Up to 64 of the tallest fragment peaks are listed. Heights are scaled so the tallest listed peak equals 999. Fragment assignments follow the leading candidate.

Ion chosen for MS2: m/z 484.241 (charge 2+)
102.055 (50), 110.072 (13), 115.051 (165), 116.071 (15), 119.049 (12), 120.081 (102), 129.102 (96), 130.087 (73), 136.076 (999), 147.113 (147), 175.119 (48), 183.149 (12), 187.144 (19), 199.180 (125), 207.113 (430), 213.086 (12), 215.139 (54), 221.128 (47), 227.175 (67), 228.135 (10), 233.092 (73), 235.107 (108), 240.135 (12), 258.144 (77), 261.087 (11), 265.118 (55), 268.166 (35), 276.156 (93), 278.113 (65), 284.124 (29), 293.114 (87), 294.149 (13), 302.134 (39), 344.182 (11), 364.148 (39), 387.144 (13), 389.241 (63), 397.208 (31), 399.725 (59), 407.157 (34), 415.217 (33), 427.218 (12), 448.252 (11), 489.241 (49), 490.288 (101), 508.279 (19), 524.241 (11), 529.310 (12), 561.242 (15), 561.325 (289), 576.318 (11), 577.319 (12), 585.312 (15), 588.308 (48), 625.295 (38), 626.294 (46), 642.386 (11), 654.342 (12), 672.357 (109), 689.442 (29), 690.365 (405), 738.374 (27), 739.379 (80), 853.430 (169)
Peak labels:
ion	m/z
y1 +K	147.113
y2 +E	276.156
y3 +L	389.241
y4 +T	490.288
y5 +A	561.325
y6 +E	690.365
y7 +Y	853.430
y7 2+	427.218
b1 +[Carbamyl]-A	115.051
b2 +Y	278.113
b3 +E	407.157
y1-H2O	129.102
y1-NH3	130.087
y2-H2O	258.144
y6-H2O	672.357
int TL-CO	187.144
int TL	215.139
int YE-CO	265.118
int EAT-H2O	284.124
int YE	293.114
int EAT	302.134
int TLE	344.182
int YEA	364.148
int EATL	415.217
imm. E	102.055
imm. Y	136.076
Match: [Carbamyl]-AYEATLEK
Reliability: 80%
Not ruled out: -
Neutral mass: 966.467 Da

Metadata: This sample is of Macaca mulatta origin. Experimental condition: material: cerebrospinal fluid. Proteolytic enzyme: trypsin. Instrument: Q Exactive; fragmentation: HCD.